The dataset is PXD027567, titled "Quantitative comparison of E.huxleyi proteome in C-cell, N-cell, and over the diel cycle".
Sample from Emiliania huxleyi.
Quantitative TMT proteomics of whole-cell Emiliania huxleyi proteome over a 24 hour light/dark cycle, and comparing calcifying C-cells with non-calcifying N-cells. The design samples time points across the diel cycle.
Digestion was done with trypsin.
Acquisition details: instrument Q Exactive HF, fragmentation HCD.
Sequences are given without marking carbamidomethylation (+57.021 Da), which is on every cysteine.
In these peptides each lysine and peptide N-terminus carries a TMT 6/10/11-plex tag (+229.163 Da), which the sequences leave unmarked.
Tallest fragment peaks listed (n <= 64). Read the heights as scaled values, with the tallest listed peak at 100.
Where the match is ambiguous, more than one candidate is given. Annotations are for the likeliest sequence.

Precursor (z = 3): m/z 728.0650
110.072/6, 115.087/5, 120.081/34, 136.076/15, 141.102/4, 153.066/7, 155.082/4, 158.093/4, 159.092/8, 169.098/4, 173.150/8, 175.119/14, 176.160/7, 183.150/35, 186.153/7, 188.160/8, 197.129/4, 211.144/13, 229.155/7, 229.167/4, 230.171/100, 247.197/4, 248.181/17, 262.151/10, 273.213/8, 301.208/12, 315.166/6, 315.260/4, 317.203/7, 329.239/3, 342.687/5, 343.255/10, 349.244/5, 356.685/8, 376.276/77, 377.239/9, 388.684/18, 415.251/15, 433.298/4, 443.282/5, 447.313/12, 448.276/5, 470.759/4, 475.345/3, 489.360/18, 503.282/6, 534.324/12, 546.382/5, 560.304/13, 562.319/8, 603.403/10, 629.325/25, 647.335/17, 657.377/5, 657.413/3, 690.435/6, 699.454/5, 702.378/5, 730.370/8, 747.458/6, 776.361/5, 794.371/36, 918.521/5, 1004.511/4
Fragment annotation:
376.276: y1+ +K
489.360: y2+ +L
603.403: y3+ +N
690.435: y4+ +S
747.458: y5+ +G
918.521: y7+ +GN
317.203: b1+ +S
503.282: b2+ +W
560.304: b3+ +G
647.335: b4+ +S
794.371: b5+ +M(+15.99)
1004.511: b7+ +PL
629.325: b4-H2O+
730.370: b5-CH4SO+
776.361: b5-H2O+
315.166: SNL internal
120.081: immonium F
159.092: immonium W
230.171: intact tag
Assignment: SWGSM(+15.99)PLLFGNGSNLK
Est. probability: 99%
Calculated mass: 2181.1658 Da; Precursor mass error: +3.4 ppm; Backbone bonds with an ion: 12 of 15; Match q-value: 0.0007